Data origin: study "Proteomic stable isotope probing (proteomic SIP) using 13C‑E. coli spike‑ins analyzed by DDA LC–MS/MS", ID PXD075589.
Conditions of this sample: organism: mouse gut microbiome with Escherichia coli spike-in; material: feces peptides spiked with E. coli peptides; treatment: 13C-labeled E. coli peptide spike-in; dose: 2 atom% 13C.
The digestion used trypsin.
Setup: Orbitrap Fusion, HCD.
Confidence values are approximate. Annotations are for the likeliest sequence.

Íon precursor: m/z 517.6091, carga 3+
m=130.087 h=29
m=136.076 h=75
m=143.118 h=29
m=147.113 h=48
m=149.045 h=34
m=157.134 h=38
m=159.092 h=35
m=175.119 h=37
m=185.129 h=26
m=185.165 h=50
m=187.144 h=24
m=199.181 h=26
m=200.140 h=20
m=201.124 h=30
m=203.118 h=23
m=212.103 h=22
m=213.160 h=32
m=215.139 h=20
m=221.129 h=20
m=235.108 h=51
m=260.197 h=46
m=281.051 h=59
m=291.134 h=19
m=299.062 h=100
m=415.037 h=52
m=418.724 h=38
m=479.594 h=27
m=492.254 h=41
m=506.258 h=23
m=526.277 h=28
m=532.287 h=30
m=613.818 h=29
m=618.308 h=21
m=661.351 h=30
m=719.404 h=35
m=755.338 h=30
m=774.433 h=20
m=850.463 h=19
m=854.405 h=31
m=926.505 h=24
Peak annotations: 147.113 [y1 +K], 260.197 [y2 +L], 926.505 [y7], 532.287 [y8 2+ +H], 613.818 [y9 2+ +Y], 479.594 [y11 3+ +PL], 212.103 [b2 +NP], 130.087 [y1-NH3], 661.351 [y10-H2O 2+], 136.076 [Imm-Y], 159.092 [Imm-W]
Candidates: {"NPLYHWTHLELK": 0.99}
Modifications: none; Precursor mass error: +0.9 ppm; Matched intensity: 29%; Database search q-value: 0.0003; Precursor neutral mass: 1549.805 Da; Stretches of unproven order: W6-E10